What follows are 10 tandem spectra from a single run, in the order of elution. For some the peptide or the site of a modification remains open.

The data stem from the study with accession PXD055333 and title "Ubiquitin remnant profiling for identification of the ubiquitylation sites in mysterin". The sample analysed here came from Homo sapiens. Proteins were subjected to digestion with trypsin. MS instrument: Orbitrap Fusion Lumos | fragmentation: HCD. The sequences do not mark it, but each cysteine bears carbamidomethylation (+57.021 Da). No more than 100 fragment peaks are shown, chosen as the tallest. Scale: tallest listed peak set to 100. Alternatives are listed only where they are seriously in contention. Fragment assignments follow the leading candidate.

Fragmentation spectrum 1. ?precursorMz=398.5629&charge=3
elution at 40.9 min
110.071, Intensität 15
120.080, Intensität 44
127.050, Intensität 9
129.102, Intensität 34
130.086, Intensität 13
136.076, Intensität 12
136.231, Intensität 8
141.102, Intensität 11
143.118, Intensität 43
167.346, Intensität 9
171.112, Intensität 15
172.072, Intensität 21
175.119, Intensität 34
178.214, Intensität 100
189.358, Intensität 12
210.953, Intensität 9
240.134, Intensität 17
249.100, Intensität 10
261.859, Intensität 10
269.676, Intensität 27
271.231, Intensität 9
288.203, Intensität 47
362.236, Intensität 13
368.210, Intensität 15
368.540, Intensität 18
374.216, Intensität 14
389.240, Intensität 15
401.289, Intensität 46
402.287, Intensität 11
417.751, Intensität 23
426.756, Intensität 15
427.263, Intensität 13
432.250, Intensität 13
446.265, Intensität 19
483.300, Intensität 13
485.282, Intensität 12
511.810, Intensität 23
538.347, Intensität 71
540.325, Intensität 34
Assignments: 175.119 (y1 +R) | 288.203 (y2 +L) | 401.289 (y3 +L) | 538.347 (y4 +H) | 269.676 (y4²⁺) | 511.810 (y7²⁺ +IEK[+114.0429]) | 540.325 (y8²⁺ +G) | 172.072 (b2 +NG) | 446.265 (y6-H2O²⁺) | 110.071 (imm(H))
Sequences that fit: {"NGIEK[+114.0429]HLLR": 0.99}
Molecular formula: C51H88N18O15
Bonds covered: 6 of 8
Protein: Asparagine synthetase [glutamine-hydrolyzing] (ASNS, P08243)
Precursor neutral mass: 1192.667 Da

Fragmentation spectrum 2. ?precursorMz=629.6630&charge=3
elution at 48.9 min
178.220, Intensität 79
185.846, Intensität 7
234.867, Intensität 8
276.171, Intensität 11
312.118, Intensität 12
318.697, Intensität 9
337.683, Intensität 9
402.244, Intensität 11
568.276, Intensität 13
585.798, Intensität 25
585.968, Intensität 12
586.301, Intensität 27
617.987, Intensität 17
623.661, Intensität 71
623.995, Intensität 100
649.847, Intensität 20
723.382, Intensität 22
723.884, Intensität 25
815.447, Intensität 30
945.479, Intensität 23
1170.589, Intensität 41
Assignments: 402.244 (y3 +INR) | 945.479 (y7) | 1170.589 (y9 +PQ) | 585.798 (y9²⁺) | 649.847 (y10²⁺ +K) | 723.382 (y11²⁺ +F) | 815.447 (y13²⁺ +AL) | 312.118 (b3-NH3) | 623.661 (p-H2O³⁺) | 623.995 (p-NH3³⁺) | 276.171 (int. FK) | 586.301 (y9²⁺+i) | 723.884 (y11²⁺+i)
Sequences that fit: {"QEALFKPQAK[+114.0429]DDINR": 0.90}
Molecular formula: C81H131N25O27
Bonds covered: 6 of 14
Protein: TRAF family member-associated NF-kappa-B activator (TANK, Q92844)
Precursor neutral mass: 1885.967 Da

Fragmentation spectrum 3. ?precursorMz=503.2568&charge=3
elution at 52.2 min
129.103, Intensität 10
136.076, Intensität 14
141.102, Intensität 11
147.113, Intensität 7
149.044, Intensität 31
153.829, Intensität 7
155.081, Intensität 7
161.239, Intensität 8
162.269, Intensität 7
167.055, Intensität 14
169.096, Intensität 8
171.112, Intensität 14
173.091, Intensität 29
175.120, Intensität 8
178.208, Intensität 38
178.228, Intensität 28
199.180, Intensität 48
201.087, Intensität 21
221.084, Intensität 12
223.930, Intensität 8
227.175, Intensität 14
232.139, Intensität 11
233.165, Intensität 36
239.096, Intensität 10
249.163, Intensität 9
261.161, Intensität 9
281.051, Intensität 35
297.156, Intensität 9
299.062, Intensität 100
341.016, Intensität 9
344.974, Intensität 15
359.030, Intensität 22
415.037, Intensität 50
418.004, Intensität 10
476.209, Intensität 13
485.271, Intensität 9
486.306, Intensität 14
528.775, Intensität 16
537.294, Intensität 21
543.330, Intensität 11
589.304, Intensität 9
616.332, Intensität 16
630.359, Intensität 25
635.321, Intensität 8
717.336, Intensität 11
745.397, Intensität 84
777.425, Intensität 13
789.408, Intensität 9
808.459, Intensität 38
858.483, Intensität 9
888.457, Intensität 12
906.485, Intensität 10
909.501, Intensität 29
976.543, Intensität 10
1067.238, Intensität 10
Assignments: 147.113 (y1 +K) | 486.306 (y3 +PK[+114.0429]) | 543.330 (y4 +G) | 630.359 (y5 +S) | 777.425 (y6 +F) | 537.294 (y9²⁺ +PAQ) | 201.087 (b2 +AE) | 129.103 (y1-H2O) | 888.457 (y7-NH3) | 528.775 (y9-NH3²⁺) | 173.091 (a2)
Sequences that fit: {"AEFSPAQFSGPK[+114.0429]K": 0.98}
Molecular formula: C68H102N18O21
Bonds covered: 7 of 12
Protein: E3 ubiquitin-protein ligase RNF10 (RNF10, Q8N5U6)
Precursor neutral mass: 1506.749 Da

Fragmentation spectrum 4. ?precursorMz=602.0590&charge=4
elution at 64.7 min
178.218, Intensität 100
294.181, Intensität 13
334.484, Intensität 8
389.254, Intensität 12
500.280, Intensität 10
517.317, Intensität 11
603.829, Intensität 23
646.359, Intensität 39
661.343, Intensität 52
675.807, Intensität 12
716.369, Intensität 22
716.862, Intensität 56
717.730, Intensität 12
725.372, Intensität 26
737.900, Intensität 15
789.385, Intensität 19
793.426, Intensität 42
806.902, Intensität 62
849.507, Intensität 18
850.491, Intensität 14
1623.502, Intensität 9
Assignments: 294.181 (y2 +FK) | 603.829 (y9²⁺) | 661.343 (y10²⁺ +D) | 725.372 (y11²⁺ +Q) | 806.902 (y12²⁺ +Y) | 389.254 (b3 +KFL) | 517.317 (b4 +Q) | 646.359 (b5 +E) | 793.426 (b6 +F) | 716.369 (y11-H2O²⁺) | 716.862 (y11-NH3²⁺)
Sequences that fit: {"KFLQEFYQDDELGKK[+114.0429]QFK": 0.60, "KFLQEFYQDDELGK[+114.0429]KQFK": 0.35}
Protein: DNA replication licensing factor MCM7 (MCM7, P33993)
Precursor neutral mass: 2404.207 Da

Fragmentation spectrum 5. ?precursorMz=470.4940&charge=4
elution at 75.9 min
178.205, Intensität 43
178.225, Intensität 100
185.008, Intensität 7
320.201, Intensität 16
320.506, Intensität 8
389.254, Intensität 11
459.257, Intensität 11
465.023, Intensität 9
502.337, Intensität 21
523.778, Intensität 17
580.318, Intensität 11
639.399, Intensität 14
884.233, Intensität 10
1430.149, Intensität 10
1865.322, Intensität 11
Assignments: 389.254 (y3 +LTR) | 502.337 (y4 +I) | 639.399 (y5 +H) | 320.201 (y5²⁺) | 459.257 (y7²⁺ +FM) | 523.778 (y8²⁺ +E) | 580.318 (y9²⁺ +L)
Sequences that fit: {"QYADK[+114.0429]LEFMHILTR": 0.90}
Molecular formula: C84H131N23O24S
Bonds covered: 6 of 13
Protein: Caspase-3 (CASP3, P42574)
Precursor neutral mass: 1877.947 Da

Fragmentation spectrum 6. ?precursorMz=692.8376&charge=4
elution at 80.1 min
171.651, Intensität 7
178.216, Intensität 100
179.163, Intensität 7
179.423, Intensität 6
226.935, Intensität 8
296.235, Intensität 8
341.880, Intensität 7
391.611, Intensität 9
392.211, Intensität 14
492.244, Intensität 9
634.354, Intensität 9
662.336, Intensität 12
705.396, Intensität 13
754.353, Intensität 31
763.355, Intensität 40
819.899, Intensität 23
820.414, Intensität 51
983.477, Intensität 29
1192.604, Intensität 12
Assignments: 392.211 (y4) | 634.354 (y5 +K[+114.0429]) | 705.396 (y6 +A) | 820.414 (y7 +D) | 983.477 (y8 +Y) | 492.244 (y8²⁺) | 763.355 (b13²⁺) | 819.899 (b14²⁺ +L) | 754.353 (b13-H2O²⁺)
Sequences that fit: {"DSIEKEHVEEISELFYDAK[+114.0429]SSAK": 0.90}
Molecular formula: C120H186N30O45
Bonds covered: 7 of 22
Protein: RuvB-like 1 (RUVBL1, Q9Y265)
Precursor neutral mass: 2767.321 Da

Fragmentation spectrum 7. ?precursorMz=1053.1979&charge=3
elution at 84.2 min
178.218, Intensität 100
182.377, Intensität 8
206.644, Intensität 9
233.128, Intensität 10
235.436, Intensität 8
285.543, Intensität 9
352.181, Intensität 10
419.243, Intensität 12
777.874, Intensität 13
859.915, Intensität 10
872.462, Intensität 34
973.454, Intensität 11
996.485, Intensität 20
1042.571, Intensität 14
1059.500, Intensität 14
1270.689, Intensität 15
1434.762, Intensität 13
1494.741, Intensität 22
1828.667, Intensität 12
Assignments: 419.243 (y3 +PFR) | 872.462 (y7) | 1042.571 (y9 +GL) | 1270.689 (y11 +VE) | 996.485 (y17-H2O²⁺)
Sequences that fit: {"AVPYQK[+114.0429]FEAHPNDLYVEGLPENIPFR": 0.60}
Precursor neutral mass: 3156.572 Da

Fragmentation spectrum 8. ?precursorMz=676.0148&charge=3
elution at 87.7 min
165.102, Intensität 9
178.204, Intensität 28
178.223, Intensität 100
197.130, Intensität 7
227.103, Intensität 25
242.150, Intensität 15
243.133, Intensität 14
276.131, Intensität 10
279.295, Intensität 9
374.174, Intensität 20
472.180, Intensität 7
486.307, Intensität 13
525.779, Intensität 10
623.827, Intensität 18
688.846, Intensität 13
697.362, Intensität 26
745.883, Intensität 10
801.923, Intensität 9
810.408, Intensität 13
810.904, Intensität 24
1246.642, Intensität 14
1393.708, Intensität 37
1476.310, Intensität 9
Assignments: 1246.642 (b10) | 623.827 (b10²⁺) | 1393.708 (b11 +F) | 697.362 (b11²⁺) | 745.883 (b12²⁺ +P) | 810.408 (b13²⁺ +E) | 242.150 (y2-H2O) | 243.133 (y2-NH3) | 688.846 (b11-NH3²⁺) | 374.174 (int. EFP) | 810.904 (b13²⁺+i)
Sequences that fit: {"K[+114.0429]LTGKDVNFEFPEFQL": 0.70, "KLTGK[+114.0429]DVNFEFPEFQL": 0.20}
Protein: Small ribosomal subunit protein eS7 (RPS7, P62081)
Precursor neutral mass: 2025.023 Da

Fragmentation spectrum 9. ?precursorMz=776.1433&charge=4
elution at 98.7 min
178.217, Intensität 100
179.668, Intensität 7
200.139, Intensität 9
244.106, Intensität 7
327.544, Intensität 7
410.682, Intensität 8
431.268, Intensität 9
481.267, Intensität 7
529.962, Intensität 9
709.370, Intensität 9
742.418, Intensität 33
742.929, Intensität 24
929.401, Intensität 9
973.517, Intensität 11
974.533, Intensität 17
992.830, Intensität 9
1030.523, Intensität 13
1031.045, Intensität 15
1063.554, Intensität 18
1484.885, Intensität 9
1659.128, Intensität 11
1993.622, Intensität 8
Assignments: 974.533 (y8) | 742.418 (y12²⁺) | 1030.523 (y18²⁺) | 929.401 (b9) | 200.139 (a2)
Sequences that fit: {"NIGWGTDQGIGGFGEEPGIK[+114.0429]SQLMNLIR": 0.60}
Precursor neutral mass: 3100.544 Da

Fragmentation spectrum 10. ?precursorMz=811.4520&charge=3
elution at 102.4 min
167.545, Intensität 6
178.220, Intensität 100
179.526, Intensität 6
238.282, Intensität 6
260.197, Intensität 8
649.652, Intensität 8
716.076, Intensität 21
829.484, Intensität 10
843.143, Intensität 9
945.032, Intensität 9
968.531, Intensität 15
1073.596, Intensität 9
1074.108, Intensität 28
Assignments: 260.197 (y2 +LK) | 829.484 (y7) | 968.531 (y16²⁺) | 1073.596 (y18²⁺ +PL) | 716.076 (y18³⁺)
Sequences that fit: {"[+42.0106]-MLPLSLLK[+114.0429]TAQNHPMLVELK": 0.60}
Precursor neutral mass: 2431.334 Da